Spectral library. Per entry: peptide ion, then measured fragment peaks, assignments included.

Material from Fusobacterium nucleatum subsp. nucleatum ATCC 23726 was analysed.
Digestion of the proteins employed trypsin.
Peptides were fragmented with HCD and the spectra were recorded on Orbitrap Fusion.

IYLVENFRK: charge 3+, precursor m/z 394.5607
[112.0871,2] = immonium R-NH3
[116.0707,2]
[119.0493,5]
[120.0809,25] = immonium F
[129.0661,8]
[129.1024,22] = y1-H2O
[130.0865,6] = y1-NH3
[136.0759,100] = immonium Y
[147.1130,13] = y1
[157.1338,4]
[158.0927,8]
[172.1082,2]
[173.1288,14]
[175.1192,14]
[183.1132,2]
[185.1652,12] = int. LV-CO
[197.1288,2]
[199.1809,2]
[201.1237,33] = int. VE-CO
[213.1602,2] = int. LV
[215.1143,6]
[216.1346,7]
[226.1190,2]
[229.1187,3] = int. VE
[231.1496,2]
[232.1409,16]
[234.1453,32]
[244.0933,2] = int. EN
[249.1603,33] = a2
[277.1552,8] = b2
[286.1880,4] = y2-NH3
[296.1974,11]
[301.1512,3]
[314.2082,9]
[320.1248,2]
[322.1879,2]
[328.1986,3]
[329.2191,2]
[343.1620,2] = int. VEN
[345.2252,22]
[347.2296,22]
[383.2298,2]
[401.2401,2]
[433.2561,2] = y3-NH3
[436.2310,6]
[448.2198,5]
[450.2832,3] = y3
[460.3137,7]
[508.2885,8]
[529.2603,2]
[547.2629,3] = int. ENFR
[547.3016,3] = y4-NH3
[547.3458,23]
[564.3260,9] = y4
[565.2738,13]
[660.4300,7]
[664.3423,13]
[675.3579,2] = y5-H2O
[676.3434,4] = y5-NH3
[693.3686,19] = y5
[775.4113,2] = y6-NH3
[777.4257,2]
[792.4370,16] = y6
[905.5212,3] = y7
Chance of being right: 99%

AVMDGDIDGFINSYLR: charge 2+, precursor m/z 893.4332
[147.1129,22]
[169.1337,13]
[171.1130,35] = b2
[173.4512,29]
[175.1191,39] = y1
[183.1494,40]
[197.1287,18]
[201.1237,54]
[211.1443,27]
[215.1393,39]
[217.1369,12]
[229.1187,28]
[230.1139,12]
[242.1503,19]
[243.1344,19]
[247.0753,20]
[249.1240,12]
[254.1505,17]
[258.1089,17]
[260.0883,90]
[275.1719,32]
[275.2083,15]
[277.1188,20]
[286.1403,12] = int. GDI
[288.0831,15] = int. DGD
[288.2035,13] = y2
[310.2133,12]
[325.1878,14]
[328.1511,11]
[345.1776,23]
[373.1725,26]
[419.1239,35] = int. MDGD
[439.2594,21]
[456.2940,23]
[471.2936,84]
[552.3412,18]
[581.3420,14]
[582.3275,21]
[587.3886,24]
[652.3436,30] = y5
[652.4144,17]
[709.4370,26]
[712.4366,22]
[765.4264,32] = y6
[816.4597,17]
[824.3765,17]
[824.8786,24]
[843.4767,13]
[897.5005,21]
[912.4991,15] = y7
[929.4468,11]
[929.5434,21]
[969.5173,100] = y8
[980.5358,24]
[990.5400,12]
[1084.5428,95] = y9
[1092.6044,26]
[1170.6243,15]
[1197.6282,36] = y10
[1239.6755,16]
[1298.6818,13]
[1312.6542,14] = y11
[1369.6765,30] = y12
[1484.7037,27] = y13
Chance of being right: 90%

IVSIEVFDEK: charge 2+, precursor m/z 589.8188
[110.0714,3]
[120.0809,29] = immonium F
[129.1024,11] = y1-H2O
[130.0864,5] = y1-NH3
[136.0758,14]
[143.1180,4]
[147.1130,9] = y1
[159.0918,4]
[171.1131,6]
[173.1287,13]
[173.4550,6]
[175.1192,8]
[183.1131,3]
[185.0925,3]
[185.1652,49] = a2
[199.1809,18]
[201.1238,13]
[207.1133,2]
[213.1602,15] = b2
[215.1395,3]
[227.1758,8]
[229.1188,4]
[233.1654,100]
[235.1082,2]
[240.1348,2]
[243.1345,4]
[244.1298,2]
[244.1662,5]
[245.0775,2]
[245.1865,6]
[249.1241,3]
[249.1602,3]
[258.1455,11] = y2-H2O
[261.1602,39]
[263.1033,5]
[276.1561,11] = y2
[282.1819,6] = b3-H2O
[284.1976,5]
[290.1469,3]
[300.1927,4] = b3
[330.1668,17] = int. SIE
[362.1724,2] = int. VFD
[376.1847,4] = int. EVF
[391.1837,10] = y3
[392.1462,2] = int. FDE
[429.2357,8] = int. VSIE
[491.2150,3] = int. EVFD
[506.2221,6]
[513.2435,2]
[538.2525,16] = y4
[619.3074,3] = y5-H2O
[637.3214,11] = y5
[643.3904,2]
[676.3278,10]
[730.4237,7]
[748.3536,3] = y6-H2O
[766.3644,11] = y6
[823.3969,11]
[843.5082,2]
[879.4492,3] = y7
[934.4299,2]
[952.4394,13]
[966.4807,22] = y8
[1065.5419,5] = y9
Chance of being right: 99%

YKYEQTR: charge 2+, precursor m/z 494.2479
[101.0710,3] = immonium Q
[127.0867,4]
[129.1023,100]
[130.0863,4]
[136.0757,23] = immonium Y
[142.0863,3]
[145.0973,5]
[147.0442,2]
[147.1129,7]
[149.1691,2]
[149.1747,2]
[158.0927,2] = y1-NH3
[169.0974,3]
[173.4553,3]
[175.1191,8] = y1
[185.1650,7]
[187.1079,58]
[213.1600,2]
[215.1029,15]
[216.1346,4]
[228.1346,3]
[244.0932,2]
[247.1445,6]
[259.1406,2] = y2-NH3
[260.1973,4]
[275.1396,4] = b2-NH3
[275.2083,4]
[276.1674,2] = y2
[292.1660,5] = b2
[293.1135,2]
[320.1612,2]
[362.2403,2]
[369.1884,2]
[387.1975,2] = y3-NH3
[388.1473,2]
[388.2203,3]
[404.2026,3] = y6-NH3²⁺
[404.2263,9] = y3
[412.7173,8] = y6²⁺
[419.2622,8]
[421.1724,2] = int. YEQ
[455.2292,3] = b3
[470.1522,2]
[500.2586,2]
[515.2577,2] = y4-H2O
[530.2938,3]
[533.2686,18] = y4
[548.3047,7]
[573.2888,2]
[575.2780,2]
[629.3035,3]
[645.3212,5]
[662.3480,18]
[670.3419,3]
[679.3081,3] = y5-NH3
[696.3318,77] = y5
[712.3377,6] = b5
[729.3435,2]
[747.3529,4]
[757.4205,2]
[758.4075,4]
[775.4318,24]
[776.3381,2]
[824.4269,8] = y6
Chance of being right: 99%

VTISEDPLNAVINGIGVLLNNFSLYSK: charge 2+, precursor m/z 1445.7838
[173.1286,16] = a2
[173.4474,45]
[173.4571,79]
[183.1132,15] = b2-H2O
[183.1493,27]
[201.1237,51] = b2
[211.1443,21]
[215.1393,25]
[217.0821,15]
[228.1346,14] = int. GIG
[234.1450,49] = y2
[277.1188,18]
[285.1562,27] = int. NAV
[296.1973,33] = b3-H2O
[325.1877,76] = int. PLN
[326.1707,17] = int. DPL
[332.1089,26] = int. SED
[373.1509,30]
[379.1972,17] = y3-H2O
[396.2248,95] = int. PLNA
[397.2088,53] = y3
[436.2159,30]
[440.2151,18] = int. DPLN
[445.1930,40] = int. ISED
[467.2980,21]
[471.2454,22]
[478.2670,16]
[495.2939,52] = int. PLNAV
[502.1943,100]
[510.2934,25] = y4
[511.2529,26] = int. FSLY
[535.2847,40]
[537.3018,14]
[597.3246,47] = y5
[615.2789,75]
[645.3104,26] = b6
[705.3908,21]
[727.3274,29]
[728.3601,39]
[744.3932,39] = y6
[762.4118,94]
[826.3958,17]
[858.4361,42] = y7
[875.4971,54]
[941.4648,17]
[972.4774,53] = y8
[1004.5353,28]
[1022.5262,15]
[1023.5132,20]
[1040.5291,41] = b10
[1085.5582,48] = y9
[1105.5844,54]
[1176.6172,40]
[1198.6458,55] = y10
[1289.7106,25]
[1337.7164,15] = y12-NH3
[1354.7368,60] = y12
[1404.7340,26]
[1524.8433,23] = y14
[1525.8496,25] = y14 isotope
[1533.7804,22]
[1638.8824,17] = y15
[1639.8876,32] = y15 isotope
[1752.9717,15]
Chance of being right: 99%

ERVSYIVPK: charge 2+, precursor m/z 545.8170
[110.0714,7]
[120.0809,25]
[128.1072,6]
[129.1024,42] = y1-H2O
[130.0864,12] = y1-NH3
[136.0758,91] = immonium Y
[147.1130,39] = y1
[149.1709,5]
[149.1781,4]
[173.1287,75]
[173.4517,4]
[175.1192,7]
[183.1131,6]
[187.1444,11]
[197.1288,12]
[201.1237,43]
[215.1395,5]
[218.1503,11]
[223.1082,5]
[226.1555,22] = y2-H2O
[229.1185,5]
[233.1653,13]
[235.1445,7]
[244.1660,100] = y2
[249.1603,38]
[262.1404,20]
[263.1405,6]
[269.1252,5] = b2-NH3
[272.1724,10]
[277.1550,6]
[299.1397,5]
[317.1099,7]
[329.1826,9]
[377.1678,7]
[433.2202,7]
[464.2000,10]
[506.2835,7]
[518.3093,7]
[563.3060,13]
[607.3216,7] = a5
[609.3085,6]
[610.3114,6]
[627.2632,11]
[635.3166,39] = b5
[692.3579,5]
[710.3748,7]
[720.4055,34] = a6
[724.3325,4]
[732.3997,9]
[747.4166,11]
[748.4008,62] = b6
[779.3912,16]
[790.3273,9]
[803.4373,5]
[810.3955,5]
[811.3685,13]
[812.3731,21]
[819.4742,66] = a7
[829.4127,5]
[847.4686,50] = b7
[874.4713,6]
[889.3951,6]
[892.4756,5]
[975.4344,14]
Chance of being right: 95%